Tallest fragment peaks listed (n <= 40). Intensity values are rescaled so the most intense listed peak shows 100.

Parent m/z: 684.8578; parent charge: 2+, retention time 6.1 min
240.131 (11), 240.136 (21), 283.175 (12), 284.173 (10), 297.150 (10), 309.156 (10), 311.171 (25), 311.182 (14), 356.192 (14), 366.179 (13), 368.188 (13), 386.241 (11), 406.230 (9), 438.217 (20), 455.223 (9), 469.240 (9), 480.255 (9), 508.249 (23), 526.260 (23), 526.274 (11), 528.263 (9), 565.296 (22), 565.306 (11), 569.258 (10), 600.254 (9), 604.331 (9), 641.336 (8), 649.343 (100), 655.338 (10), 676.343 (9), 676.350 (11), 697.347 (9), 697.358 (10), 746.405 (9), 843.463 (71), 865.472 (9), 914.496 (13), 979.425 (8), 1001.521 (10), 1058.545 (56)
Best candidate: APAAGSAPAAAEEKK
Posterior probability: 0.99
Modifications: none
Chemical formula: C58H97N17O21
Calculated mass: 1367.7045 Da
Matched intensity: 66%
Cleavages seen: 8 of 14
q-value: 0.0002
Peak identities:
240.136: b(3)
283.175: a(4)
311.171: b(4)
368.188: b(5)
386.241: y(3)-H2O
455.223: b(6)
508.249: b(7)-H2O
526.260: b(7)
565.296: y(12)^2
569.258: internal PAAAEE
604.331: y(5)
649.343: y(14)^2
676.343: p-NH3^2
746.405: y(7)
843.463: y(8)
914.496: y(9)
1001.521: y(10)
1058.545: y(11)

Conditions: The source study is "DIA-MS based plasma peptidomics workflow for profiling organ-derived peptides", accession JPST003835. Material from Mus musculus was analysed. Experimental condition: material: pancreas; extract: endogenous peptide extract. These peptides were analyzed without prior protease digestion. The mass spectrometer used for acquisition was timsTOF HT.